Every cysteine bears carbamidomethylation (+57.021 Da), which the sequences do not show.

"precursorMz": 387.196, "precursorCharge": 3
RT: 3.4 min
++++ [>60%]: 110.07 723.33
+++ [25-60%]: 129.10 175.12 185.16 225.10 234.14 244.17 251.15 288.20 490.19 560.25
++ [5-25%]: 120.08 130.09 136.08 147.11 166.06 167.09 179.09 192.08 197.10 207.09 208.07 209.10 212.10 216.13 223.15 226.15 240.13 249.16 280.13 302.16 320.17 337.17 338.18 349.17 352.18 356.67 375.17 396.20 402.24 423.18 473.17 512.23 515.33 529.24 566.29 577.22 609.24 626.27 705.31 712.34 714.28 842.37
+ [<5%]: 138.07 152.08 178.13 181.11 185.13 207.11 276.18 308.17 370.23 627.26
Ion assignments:
147.11  y1
234.14  y2
349.17  y3
512.23  y4
626.27  y5
723.33  y6
129.10  y1-18
130.09  y1-17
216.13  y2-18
609.24  y5-17
842.37  y7-18
185.16  a2
320.17  internal ISH-18
338.18  internal ISH
375.17  internal PNY
490.19  internal PNYD
577.22  internal PNYDS
110.07  H immonium
136.08  Y immonium
Peptide: VISHPNYDSK
ID confidence: 0.99
Molecular formula: C51H78N14O17
Theoretical neutral mass: 1158.5669 Da
Intensity explained: 51%
Bond coverage: 6 of 9
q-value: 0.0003
Precursor neutral mass: 1158.566 Da
Order taken from the database: V1-H4

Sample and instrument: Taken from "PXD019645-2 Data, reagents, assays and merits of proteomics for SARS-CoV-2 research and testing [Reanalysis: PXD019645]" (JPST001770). Digestion protease: trypsin. The data come from Orbitrap Fusion Lumos.